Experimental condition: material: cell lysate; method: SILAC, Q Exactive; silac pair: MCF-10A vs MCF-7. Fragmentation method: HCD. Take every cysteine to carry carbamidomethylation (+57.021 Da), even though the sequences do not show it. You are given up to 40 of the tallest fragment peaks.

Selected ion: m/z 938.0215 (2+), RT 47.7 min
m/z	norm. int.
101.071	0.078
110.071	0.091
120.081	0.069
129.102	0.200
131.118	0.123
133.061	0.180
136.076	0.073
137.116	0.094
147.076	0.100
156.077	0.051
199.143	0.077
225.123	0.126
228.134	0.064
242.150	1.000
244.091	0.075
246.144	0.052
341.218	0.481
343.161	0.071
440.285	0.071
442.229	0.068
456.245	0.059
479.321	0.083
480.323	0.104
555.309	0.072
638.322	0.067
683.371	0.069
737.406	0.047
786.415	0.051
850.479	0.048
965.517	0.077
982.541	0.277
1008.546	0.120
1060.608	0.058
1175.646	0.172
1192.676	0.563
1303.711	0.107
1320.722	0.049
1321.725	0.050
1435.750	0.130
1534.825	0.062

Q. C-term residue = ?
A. Residue: asparagine (N).

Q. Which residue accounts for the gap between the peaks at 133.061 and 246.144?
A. Peak-to-peak difference 113.083; matches leucine or isoleucine (L/I), residue mass 113.084.

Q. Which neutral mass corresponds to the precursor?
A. Neutral mass = 2 × (m/z − 1.00728) = 1874.028 Da.

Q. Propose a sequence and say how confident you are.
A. LQVVDQPLPVRGGNVGIN
Estimated confidence: firm, 99%

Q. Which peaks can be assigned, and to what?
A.
101.071	immonium Q
133.061	y1
199.143	internal VV
225.123	b2-NH3
228.134	y2-H2O
242.150	b2
244.091	internal DQ
246.144	y2
341.218	b3
343.161	internal VDQ
440.285	b4
442.229	internal QVVD
555.309	b5
683.371	b6
737.406	b14++
786.415	y8
965.517	y10-NH3
982.541	y10
1175.646	y12-NH3
1192.676	y12
1303.711	y13-NH3
1320.722	y13
1321.725	y13 isotope
1435.750	y14
1534.825	y15

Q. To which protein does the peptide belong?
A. Fatty acid synthase (FASN, P49327), residues 374 to 391.

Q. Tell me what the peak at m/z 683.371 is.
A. Peak at m/z 683.371, assigned b6: the first 6 residues (LQVVDQ), charge 1+.

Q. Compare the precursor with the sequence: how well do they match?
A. The calculated m/z comes out at 938.0260, for an error of -4.8 ppm.

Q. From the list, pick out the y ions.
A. y1, y2, y8, y10, y12, y13, y14 and y15.